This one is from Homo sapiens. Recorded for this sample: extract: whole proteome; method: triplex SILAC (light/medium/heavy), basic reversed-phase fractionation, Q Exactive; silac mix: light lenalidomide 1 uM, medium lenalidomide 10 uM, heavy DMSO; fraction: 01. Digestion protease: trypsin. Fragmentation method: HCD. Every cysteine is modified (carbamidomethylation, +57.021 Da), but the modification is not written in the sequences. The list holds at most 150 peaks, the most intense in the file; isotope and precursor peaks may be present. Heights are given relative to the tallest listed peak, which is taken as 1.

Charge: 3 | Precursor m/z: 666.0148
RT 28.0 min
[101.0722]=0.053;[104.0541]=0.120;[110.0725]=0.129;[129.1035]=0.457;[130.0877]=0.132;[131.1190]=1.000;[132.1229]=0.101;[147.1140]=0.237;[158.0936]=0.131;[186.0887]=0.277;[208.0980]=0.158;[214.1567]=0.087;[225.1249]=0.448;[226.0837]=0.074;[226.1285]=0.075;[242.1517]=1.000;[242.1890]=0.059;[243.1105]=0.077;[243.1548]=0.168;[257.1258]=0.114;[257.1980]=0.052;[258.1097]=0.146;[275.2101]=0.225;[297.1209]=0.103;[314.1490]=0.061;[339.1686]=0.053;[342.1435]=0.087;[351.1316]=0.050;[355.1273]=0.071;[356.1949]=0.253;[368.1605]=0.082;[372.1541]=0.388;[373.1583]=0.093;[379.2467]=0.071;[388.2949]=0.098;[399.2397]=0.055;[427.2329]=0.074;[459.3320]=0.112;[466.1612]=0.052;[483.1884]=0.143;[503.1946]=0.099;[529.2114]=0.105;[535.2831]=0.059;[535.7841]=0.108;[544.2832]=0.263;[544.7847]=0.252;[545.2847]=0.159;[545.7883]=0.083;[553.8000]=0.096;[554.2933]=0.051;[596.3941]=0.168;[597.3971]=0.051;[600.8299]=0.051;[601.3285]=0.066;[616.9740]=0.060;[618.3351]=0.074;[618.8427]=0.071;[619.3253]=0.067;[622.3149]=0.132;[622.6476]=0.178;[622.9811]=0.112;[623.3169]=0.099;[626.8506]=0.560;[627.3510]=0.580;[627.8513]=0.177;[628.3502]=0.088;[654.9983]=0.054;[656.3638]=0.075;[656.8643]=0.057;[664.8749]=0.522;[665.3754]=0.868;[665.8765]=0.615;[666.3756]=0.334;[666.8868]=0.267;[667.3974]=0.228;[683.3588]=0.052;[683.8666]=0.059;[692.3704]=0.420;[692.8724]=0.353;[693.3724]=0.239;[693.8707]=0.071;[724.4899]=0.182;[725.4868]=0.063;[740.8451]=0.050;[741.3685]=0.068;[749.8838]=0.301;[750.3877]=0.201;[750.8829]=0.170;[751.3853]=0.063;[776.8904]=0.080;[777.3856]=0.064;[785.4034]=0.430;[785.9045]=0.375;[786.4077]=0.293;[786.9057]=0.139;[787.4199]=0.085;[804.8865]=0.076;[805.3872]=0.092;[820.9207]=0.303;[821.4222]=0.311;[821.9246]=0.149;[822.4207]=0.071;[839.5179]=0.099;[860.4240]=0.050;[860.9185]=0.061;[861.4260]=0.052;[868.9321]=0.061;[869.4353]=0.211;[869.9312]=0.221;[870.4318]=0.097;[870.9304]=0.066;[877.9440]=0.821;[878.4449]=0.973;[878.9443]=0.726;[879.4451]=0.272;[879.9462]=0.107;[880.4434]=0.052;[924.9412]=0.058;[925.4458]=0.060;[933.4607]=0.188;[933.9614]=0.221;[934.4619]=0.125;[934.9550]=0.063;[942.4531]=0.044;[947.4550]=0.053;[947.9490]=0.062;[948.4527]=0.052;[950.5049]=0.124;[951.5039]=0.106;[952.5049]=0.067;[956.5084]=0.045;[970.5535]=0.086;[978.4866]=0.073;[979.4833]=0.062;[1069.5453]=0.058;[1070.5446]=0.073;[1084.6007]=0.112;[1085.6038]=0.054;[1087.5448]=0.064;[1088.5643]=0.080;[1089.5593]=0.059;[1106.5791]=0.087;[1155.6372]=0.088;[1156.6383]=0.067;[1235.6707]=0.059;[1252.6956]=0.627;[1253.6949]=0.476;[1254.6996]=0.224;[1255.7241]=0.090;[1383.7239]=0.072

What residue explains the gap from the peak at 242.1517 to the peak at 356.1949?
Measured gap 114.0432 versus residue mass 114.0429: a match to asparagine (N).

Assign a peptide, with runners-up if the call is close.
- LQNAADMPANMDKHALKK, high, 99%

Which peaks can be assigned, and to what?
* 101.07 = imm(Q)
* 104.05 = imm(M)
* 110.07 = imm(H)
* 129.10 = y1-H2O
* 130.09 = y1-NH3
* 147.11 = y1
* 158.09 = NA-CO internal
* 186.09 = NA internal
* 214.16 = a2
* 225.12 = b2-NH3
* 226.13 = b2-NH3 13C
* 242.15 = b2
* 242.19 = LK internal
* 243.11 = QN internal
* 243.15 = b2 13C
* 257.13 = NAA internal
* 257.20 = y2-H2O
* 258.11 = AAD internal
* 275.21 = y2
* 314.15 = QNA internal
* 339.17 = b3-NH3
* 356.19 = b3
* 372.15 = NAAD internal
* 373.16 = NAAD internal 13C
* 388.29 = y3
* 399.24 = a4
* 427.23 = b4
* 459.33 = y4
* 529.21 = PANMD internal
* 596.39 = y5
* 597.40 = y5 13C
* 618.34 = y11-NH3²⁺
* 626.85 = y11²⁺
* 627.35 = y11²⁺ 13C
* 627.85 = y11²⁺ 13C2
* 628.35 = y11²⁺ 13C3
* 683.36 = y12-H2O²⁺
* 683.87 = y12-H2O²⁺ 13C
* 692.37 = y12²⁺
* 692.87 = y12²⁺ 13C
* 693.37 = y12²⁺ 13C2
* 693.87 = y12²⁺ 13C3
* 724.49 = y6
* 725.49 = y6 13C
* 741.37 = y13-NH3²⁺
* 749.88 = y13²⁺
* 750.39 = y13²⁺ 13C
* 750.88 = y13²⁺ 13C2
* 751.39 = y13²⁺ 13C3
* 776.89 = y14-NH3²⁺
* 777.39 = y14-NH3²⁺ 13C
* 785.40 = y14²⁺
* 785.90 = y14²⁺ 13C
* 786.41 = y14²⁺ 13C2
* 786.91 = y14²⁺ 13C3
* 820.92 = y15²⁺
* 821.42 = y15²⁺ 13C
* 821.92 = y15²⁺ 13C2
* 822.42 = y15²⁺ 13C3
* 839.52 = y7
* 868.93 = y16-H2O²⁺
* 869.44 = y16-NH3²⁺
* 869.93 = y16-NH3²⁺ 13C
* 870.43 = y16-NH3²⁺ 13C2
* 870.93 = y16-NH3²⁺ 13C3
* 877.94 = y16²⁺
* 878.44 = y16²⁺ 13C
* 878.94 = y16²⁺ 13C2
* 879.45 = y16²⁺ 13C3
* 933.46 = y17-NH3²⁺
* 933.96 = y17-NH3²⁺ 13C
* 934.46 = y17-NH3²⁺ 13C2
* 970.55 = y8
* 1084.60 = y9
* 1085.60 = y9 13C
* 1155.64 = y10
* 1156.64 = y10 13C
* 1235.67 = y11-NH3
* 1252.70 = y11
* 1253.69 = y11 13C
* 1254.70 = y11 13C2
* 1383.72 = y12

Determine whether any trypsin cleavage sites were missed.
2 in total, after K13 and K17.

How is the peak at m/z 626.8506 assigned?
The peak at m/z 626.8506 belongs to y11²⁺, i.e. the last 11 residues (PANMDKHALKK), charge 2+.

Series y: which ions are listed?
y1, y2, y3, y4, y5, y6, y7, y8, y9, y10, y11, y12, y13, y14, y15 and y16.

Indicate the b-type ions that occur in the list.
b2, b3 and b4.